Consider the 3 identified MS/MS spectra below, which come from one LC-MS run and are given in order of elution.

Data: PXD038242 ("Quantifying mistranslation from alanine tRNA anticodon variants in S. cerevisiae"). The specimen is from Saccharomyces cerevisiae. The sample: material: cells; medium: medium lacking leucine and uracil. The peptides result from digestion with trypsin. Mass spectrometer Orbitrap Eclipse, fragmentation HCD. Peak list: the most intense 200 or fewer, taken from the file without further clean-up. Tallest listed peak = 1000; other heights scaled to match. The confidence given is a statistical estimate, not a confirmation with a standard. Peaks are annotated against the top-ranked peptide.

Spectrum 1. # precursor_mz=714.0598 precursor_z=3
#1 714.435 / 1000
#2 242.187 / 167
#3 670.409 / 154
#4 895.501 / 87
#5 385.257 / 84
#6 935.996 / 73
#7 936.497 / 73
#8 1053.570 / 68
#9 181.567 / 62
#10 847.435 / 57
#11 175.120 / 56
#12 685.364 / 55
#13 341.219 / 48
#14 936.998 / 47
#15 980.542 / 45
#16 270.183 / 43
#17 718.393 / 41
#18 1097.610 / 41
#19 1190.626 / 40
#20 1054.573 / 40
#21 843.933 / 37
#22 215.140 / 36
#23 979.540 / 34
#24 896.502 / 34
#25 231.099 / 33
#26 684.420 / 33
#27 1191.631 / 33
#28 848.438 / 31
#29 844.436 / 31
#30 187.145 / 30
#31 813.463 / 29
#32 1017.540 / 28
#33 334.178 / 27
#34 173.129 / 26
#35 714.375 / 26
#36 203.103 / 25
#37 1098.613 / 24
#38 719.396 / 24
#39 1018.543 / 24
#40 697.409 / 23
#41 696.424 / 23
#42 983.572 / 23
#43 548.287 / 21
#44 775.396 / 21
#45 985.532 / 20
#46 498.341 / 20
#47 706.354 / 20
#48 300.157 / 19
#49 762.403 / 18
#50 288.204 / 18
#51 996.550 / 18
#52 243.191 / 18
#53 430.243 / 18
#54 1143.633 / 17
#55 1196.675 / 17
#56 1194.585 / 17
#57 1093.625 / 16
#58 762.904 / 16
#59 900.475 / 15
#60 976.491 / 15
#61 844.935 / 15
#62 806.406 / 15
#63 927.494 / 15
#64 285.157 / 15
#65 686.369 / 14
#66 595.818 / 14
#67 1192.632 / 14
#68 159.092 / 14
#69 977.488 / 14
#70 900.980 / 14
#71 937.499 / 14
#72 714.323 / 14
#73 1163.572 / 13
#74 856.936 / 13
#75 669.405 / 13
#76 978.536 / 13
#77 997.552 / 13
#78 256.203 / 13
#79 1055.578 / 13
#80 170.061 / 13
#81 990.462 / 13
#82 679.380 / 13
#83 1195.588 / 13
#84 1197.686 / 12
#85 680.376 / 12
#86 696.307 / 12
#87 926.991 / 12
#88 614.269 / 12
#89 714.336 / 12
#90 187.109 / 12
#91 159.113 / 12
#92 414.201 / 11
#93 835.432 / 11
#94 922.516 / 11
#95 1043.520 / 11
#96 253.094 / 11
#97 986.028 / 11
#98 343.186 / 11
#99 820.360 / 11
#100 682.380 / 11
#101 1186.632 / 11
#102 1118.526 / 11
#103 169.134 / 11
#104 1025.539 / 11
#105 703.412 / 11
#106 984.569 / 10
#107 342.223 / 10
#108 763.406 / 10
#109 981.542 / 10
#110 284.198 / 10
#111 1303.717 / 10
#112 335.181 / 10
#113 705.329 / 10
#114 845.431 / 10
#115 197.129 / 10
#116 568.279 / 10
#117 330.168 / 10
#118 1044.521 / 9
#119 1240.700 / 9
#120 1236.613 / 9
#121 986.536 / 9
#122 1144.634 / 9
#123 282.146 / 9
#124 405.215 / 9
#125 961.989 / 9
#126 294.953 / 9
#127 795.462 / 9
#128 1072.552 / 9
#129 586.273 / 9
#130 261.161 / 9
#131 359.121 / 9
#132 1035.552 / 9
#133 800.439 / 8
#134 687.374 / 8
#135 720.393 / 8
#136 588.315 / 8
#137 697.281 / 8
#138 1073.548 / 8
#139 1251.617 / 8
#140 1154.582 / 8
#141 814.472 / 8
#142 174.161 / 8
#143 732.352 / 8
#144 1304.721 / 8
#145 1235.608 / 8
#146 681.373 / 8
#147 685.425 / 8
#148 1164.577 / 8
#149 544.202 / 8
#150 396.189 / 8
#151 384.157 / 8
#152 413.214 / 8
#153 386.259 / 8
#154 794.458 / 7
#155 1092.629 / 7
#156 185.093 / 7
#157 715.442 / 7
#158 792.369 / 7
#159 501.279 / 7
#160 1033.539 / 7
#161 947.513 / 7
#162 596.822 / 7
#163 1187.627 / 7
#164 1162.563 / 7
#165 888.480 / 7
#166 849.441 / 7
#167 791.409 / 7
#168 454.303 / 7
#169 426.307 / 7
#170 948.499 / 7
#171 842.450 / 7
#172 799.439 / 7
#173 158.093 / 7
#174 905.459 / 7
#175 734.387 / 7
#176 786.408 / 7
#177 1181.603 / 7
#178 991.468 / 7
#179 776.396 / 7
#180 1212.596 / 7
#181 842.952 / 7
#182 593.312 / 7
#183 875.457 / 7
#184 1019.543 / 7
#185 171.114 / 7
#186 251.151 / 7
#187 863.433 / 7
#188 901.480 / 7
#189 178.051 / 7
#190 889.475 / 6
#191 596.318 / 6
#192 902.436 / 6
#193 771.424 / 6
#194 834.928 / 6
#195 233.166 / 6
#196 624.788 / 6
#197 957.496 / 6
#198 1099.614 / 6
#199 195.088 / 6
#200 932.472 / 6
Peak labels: 175.120 y1 +R, 430.243 y4 +PGT, 501.279 y5 +A, 588.315 y6 +S, 685.364 y7 +P, 343.186 y7²⁺, 895.501 y9 +PL, 996.550 y10 +T, 1053.570 y11 +G, 1190.626 y12 +H, 595.818 y12²⁺, 1303.717 y13 +L, 762.403 y15²⁺ +GY, 843.933 y16²⁺ +Y, 900.475 y17²⁺ +I, 935.996 y18²⁺ +A, 985.532 y19²⁺ +V, 270.183 b2 +K(+42.01)V, 341.219 b3 +A, 171.114 b3²⁺, 454.303 b4 +I, 158.093 y1-NH3, 413.214 y4-NH3, 334.178 y7-H2O²⁺, 978.536 y10-H2O, 1035.552 y11-H2O, 834.928 y16-H2O²⁺, 926.991 y18-H2O²⁺, 242.187 a2, 426.307 a4, 185.093 internal PS, 195.088 internal HG, 251.151 internal LH, 284.198 internal VAI, 384.157 internal YGY, 405.215 internal AIYG, 243.191 a2+i, 342.223 b3+i, 596.318 y12²⁺+i, 596.822 y12²⁺+2i, 686.369 y7+i, 687.374 y7+2i, 762.904 y15²⁺+i, 763.406 y15²⁺+2i, 835.432 y16-H2O²⁺+i, 844.436 y16²⁺+i, 844.935 y16²⁺+2i, 845.431 y16²⁺+3i, 896.502 y9+i, 900.980 y17²⁺+i, 901.480 y17²⁺+2i, 927.494 y18-H2O²⁺+i, 936.497 y18²⁺+i, 936.998 y18²⁺+2i, 937.499 y18²⁺+3i, 986.028 y19²⁺+i, 986.536 y19²⁺+2i, 997.552 y10+i, 1054.573 y11+i, 1055.578 y11+2i, 1191.631 y12+i, 1192.632 y12+2i, 1304.721 y13+i
Best candidate: K(+42.01)VAIYGYLHGTPLPSAPGTR, secure, 99%
Protein: Ribosome biogenesis protein BMS1 (BMS1, Q08965)

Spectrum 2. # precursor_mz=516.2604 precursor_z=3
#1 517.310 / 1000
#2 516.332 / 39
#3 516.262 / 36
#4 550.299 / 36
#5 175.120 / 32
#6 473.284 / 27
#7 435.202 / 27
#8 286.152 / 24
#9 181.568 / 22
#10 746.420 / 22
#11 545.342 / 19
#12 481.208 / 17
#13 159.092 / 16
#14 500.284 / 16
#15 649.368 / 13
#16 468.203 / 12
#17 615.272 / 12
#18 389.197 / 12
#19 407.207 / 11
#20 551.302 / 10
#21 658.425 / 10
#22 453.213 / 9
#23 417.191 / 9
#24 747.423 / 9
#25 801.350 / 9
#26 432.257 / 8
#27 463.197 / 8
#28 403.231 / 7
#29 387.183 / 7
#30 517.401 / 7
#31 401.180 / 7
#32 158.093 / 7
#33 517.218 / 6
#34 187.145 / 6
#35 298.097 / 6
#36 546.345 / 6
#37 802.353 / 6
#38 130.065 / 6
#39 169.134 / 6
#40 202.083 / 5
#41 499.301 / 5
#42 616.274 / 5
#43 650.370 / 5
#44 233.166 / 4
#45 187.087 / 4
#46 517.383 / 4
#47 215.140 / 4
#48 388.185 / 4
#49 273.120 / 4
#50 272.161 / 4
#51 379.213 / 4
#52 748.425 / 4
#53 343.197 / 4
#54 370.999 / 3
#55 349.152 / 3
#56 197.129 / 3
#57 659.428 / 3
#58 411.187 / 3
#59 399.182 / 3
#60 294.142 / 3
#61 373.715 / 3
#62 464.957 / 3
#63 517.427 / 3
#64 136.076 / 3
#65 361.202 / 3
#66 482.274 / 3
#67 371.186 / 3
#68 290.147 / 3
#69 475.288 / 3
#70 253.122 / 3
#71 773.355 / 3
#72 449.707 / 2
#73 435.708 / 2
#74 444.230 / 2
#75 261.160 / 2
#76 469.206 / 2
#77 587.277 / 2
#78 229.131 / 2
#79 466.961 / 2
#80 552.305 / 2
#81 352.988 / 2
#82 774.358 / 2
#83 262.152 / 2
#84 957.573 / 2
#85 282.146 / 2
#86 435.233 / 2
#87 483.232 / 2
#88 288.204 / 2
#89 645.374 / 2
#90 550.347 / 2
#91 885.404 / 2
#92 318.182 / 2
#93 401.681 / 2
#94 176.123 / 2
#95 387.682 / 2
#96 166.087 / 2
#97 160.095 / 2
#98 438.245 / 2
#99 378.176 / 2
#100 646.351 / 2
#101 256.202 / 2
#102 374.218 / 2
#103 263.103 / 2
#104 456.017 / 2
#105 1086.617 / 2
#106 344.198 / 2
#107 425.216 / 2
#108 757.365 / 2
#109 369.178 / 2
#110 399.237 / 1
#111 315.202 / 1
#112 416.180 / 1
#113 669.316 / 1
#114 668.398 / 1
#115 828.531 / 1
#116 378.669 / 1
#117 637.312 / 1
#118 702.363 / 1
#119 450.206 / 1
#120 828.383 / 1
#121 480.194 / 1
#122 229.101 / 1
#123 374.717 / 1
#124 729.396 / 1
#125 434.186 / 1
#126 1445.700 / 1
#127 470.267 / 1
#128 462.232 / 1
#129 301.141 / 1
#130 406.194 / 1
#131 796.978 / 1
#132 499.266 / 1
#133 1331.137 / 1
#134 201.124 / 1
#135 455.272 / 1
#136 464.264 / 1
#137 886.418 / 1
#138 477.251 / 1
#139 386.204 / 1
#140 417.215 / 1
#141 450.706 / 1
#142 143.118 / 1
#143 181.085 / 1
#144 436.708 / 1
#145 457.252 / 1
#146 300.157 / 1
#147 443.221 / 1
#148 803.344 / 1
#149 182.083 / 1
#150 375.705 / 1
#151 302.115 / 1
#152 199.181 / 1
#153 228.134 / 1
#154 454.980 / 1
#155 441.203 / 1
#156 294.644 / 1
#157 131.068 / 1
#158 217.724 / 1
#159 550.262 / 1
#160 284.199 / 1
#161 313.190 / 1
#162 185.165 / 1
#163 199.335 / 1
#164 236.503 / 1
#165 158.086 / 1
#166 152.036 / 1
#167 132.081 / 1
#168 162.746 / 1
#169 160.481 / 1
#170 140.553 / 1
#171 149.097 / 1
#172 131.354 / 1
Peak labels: 175.120 y1 +R, 290.147 y2 +D, 403.231 y3 +I, 550.299 y4 +F, 649.368 y5 +V, 746.420 y6 +P, 373.715 y6²⁺, 298.097 b2 +C(+57.02)H, 468.203 b3 +K(+42.01), 615.272 b4 +F, 801.350 b5 +W, 401.180 b5²⁺, 449.707 b6²⁺ +P, 158.093 y1-NH3, 273.120 y2-NH3, 386.204 y3-NH3, 729.396 y6-NH3, 587.277 a4, 773.355 a5, 516.262 parent³⁺, 344.198 internal PVF, 143.118 imm. K(ac), 159.092 imm. W, 160.095 imm. W+i, 176.123 y1+i, 374.218 y6²⁺+i, 374.717 y6²⁺+2i, 401.681 b5²⁺+i, 450.206 b6²⁺+i, 450.706 b6²⁺+2i, 469.206 b3+i, 551.302 y4+i, 552.305 y4+2i, 616.274 b4+i, 650.370 y5+i, 747.423 y6+i, 748.425 y6+2i, 774.358 a5+i, 802.353 b5+i
Best candidate: C(+57.02)HK(+42.01)FWPVFIDR, secure, 99%
Protein: Uncharacterized protein YNL108C (YNL108C, P53929)

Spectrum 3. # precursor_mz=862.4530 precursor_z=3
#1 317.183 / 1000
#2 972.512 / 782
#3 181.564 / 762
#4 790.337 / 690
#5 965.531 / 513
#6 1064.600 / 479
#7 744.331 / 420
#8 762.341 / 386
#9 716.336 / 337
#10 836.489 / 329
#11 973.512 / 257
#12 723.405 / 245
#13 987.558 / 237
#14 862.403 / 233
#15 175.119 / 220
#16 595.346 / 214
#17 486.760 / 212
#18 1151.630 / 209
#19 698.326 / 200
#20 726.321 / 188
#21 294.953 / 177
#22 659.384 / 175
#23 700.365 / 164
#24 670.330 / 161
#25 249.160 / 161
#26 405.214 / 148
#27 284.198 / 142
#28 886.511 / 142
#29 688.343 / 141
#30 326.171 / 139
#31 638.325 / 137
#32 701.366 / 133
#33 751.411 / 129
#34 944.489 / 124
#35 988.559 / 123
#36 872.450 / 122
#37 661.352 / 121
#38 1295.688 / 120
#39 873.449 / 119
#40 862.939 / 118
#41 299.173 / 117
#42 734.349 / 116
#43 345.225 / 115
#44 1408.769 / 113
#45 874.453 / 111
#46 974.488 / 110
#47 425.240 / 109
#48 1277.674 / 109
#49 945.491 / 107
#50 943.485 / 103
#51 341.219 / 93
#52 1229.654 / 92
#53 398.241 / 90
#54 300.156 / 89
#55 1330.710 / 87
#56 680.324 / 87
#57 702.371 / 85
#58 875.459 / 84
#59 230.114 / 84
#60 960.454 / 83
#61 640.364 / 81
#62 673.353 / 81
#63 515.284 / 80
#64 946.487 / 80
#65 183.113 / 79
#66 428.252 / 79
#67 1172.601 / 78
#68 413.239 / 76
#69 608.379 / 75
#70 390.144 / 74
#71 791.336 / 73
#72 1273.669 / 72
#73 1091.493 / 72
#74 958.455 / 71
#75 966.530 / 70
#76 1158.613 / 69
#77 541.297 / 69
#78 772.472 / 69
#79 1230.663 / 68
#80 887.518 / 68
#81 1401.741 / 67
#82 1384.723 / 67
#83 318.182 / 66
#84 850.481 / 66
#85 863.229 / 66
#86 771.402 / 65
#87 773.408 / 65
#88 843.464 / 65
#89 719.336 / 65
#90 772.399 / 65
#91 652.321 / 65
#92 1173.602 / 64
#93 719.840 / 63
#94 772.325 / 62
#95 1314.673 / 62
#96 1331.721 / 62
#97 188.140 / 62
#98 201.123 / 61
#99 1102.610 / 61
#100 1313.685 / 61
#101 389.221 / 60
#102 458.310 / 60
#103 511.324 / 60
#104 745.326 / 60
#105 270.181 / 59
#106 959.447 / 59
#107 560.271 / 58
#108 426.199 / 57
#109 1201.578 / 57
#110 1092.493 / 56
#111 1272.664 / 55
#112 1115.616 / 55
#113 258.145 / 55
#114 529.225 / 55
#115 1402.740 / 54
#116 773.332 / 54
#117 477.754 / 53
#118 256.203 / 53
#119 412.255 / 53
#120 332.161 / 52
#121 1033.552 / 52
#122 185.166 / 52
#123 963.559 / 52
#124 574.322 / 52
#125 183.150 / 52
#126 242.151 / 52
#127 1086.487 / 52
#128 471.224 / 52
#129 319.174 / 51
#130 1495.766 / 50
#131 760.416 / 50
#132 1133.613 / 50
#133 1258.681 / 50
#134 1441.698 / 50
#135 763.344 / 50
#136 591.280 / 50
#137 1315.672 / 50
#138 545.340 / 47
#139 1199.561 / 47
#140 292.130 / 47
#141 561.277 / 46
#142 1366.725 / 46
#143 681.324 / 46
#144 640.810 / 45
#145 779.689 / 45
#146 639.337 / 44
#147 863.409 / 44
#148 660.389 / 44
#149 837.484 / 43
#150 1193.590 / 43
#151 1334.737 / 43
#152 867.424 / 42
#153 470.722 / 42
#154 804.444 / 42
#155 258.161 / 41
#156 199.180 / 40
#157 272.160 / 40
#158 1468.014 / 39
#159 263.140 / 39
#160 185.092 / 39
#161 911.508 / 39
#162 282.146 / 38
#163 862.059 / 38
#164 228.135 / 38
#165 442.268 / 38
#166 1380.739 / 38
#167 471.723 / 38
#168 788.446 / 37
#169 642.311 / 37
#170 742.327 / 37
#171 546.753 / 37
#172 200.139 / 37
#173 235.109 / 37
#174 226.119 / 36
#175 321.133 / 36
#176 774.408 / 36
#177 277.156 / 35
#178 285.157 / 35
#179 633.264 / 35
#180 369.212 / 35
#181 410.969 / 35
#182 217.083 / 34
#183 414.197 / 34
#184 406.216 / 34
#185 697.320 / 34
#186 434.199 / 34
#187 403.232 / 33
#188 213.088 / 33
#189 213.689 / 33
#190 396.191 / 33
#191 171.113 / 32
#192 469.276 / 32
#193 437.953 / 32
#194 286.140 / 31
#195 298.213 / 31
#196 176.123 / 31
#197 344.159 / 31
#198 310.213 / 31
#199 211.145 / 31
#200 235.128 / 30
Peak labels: 175.119 y1 +R, 345.225 y3 +AV, 458.310 y4 +L, 545.340 y5 +S, 659.384 y6 +N, 772.472 y7 +I, 886.511 y8 +N, 987.558 y9 +T, 1115.616 y10 +Q, 1229.654 y11 +N, 1330.710 y12 +T, 1401.741 y13 +A, 277.156 b2 +LY, 405.214 b3 +Q, 867.424 b7, 1313.685 y12-NH3, 1384.723 y13-NH3, 670.330 b11-NH3²⁺, 249.160 a2, 176.123 y1+i, 406.216 b3+i, 660.389 y6+i, 887.518 y8+i, 988.559 y9+i, 1230.663 y11+i, 1331.721 y12+i, 1402.740 y13+i
Best candidate: LYQVEYAFK(+42.01)ATNQTNINSLAVR, probable, 90%
Protein: Proteasome subunit alpha type-1 (SCL1, P21243)